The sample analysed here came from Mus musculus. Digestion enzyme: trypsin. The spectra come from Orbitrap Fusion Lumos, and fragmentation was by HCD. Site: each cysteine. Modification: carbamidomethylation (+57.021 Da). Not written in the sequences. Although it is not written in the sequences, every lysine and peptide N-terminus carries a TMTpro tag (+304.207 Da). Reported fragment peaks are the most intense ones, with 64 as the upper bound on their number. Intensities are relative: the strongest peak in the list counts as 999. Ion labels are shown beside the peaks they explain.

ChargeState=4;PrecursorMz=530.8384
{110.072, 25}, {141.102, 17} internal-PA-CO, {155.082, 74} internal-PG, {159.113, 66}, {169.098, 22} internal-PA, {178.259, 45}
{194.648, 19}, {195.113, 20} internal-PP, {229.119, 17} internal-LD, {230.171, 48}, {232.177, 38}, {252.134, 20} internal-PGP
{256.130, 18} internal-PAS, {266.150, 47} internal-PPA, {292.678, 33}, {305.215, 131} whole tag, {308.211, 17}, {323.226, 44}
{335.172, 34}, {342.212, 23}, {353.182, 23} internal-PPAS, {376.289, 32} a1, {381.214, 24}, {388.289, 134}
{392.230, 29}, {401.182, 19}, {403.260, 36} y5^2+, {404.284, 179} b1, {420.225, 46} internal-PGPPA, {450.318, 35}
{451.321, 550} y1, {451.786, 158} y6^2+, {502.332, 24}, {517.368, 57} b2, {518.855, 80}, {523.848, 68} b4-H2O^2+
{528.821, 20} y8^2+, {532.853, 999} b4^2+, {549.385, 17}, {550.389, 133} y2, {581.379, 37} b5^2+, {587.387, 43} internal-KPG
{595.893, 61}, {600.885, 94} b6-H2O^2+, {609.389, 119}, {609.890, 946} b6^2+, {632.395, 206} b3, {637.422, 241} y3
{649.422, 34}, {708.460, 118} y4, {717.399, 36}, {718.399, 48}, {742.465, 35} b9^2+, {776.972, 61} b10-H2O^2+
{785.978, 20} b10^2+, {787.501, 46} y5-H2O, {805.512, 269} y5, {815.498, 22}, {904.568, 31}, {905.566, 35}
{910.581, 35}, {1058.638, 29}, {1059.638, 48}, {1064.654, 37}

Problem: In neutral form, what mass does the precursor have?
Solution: A neutral mass of 2119.324 Da follows from (m/z − 1.00728) × 4.

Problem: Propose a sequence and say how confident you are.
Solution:
- VLDKPGPPASVK (confident, 99%)

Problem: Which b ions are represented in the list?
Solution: b1, b2, b3, b4, b5, b6, b9 and b10.

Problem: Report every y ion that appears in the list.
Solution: y1, y2, y3, y4, y5, y6 and y8.